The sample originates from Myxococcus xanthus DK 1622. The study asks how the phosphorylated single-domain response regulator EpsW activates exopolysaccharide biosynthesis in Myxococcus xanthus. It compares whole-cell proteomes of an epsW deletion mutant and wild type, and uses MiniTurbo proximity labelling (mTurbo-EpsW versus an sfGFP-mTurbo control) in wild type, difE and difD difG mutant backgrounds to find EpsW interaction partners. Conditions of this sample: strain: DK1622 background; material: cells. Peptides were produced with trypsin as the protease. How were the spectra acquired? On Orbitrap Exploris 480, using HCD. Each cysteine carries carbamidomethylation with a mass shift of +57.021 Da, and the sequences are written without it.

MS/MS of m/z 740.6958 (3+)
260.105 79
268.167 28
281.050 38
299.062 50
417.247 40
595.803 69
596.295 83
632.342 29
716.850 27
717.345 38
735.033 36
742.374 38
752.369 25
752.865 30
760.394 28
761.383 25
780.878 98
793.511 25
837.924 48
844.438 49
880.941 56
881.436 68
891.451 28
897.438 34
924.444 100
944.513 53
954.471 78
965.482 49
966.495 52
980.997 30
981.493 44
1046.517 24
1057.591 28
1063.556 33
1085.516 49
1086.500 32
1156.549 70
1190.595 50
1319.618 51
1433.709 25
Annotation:
mz,ion
417.247,y3+ +LER
760.394,y6+ +EVD
897.438,y7+ +H
954.471,y8+ +G
1085.516,y9+ +M
1156.549,y10+ +A
1319.618,y11+ +Y
716.850,y12++ +L
752.369,y13++ +A
780.878,y14++ +G
880.941,y16++ +SL
924.444,y17++ +S
980.997,y18++ +L
1046.517,y19++ +M
260.105,b3+ +GAM
742.374,y6-H2O+
735.033,prec-NH3+++
752.865,y13++ isotope
881.436,y16++ isotope
981.493,y18++ isotope
Plausible peptides:
#1 GAMLSSLGALYAMGHEVDLER (prob. 99%)
Theoretical neutral mass: 2219.0715 Da
Precursor mass error: -2.7 ppm
Intensity explained: 55%
Bond coverage: 14 of 20
Source protein: Polyketide synthase (MXAN_4528, Q1D3S7)
Location: 870-890
Neutral mass: 2219.066 Da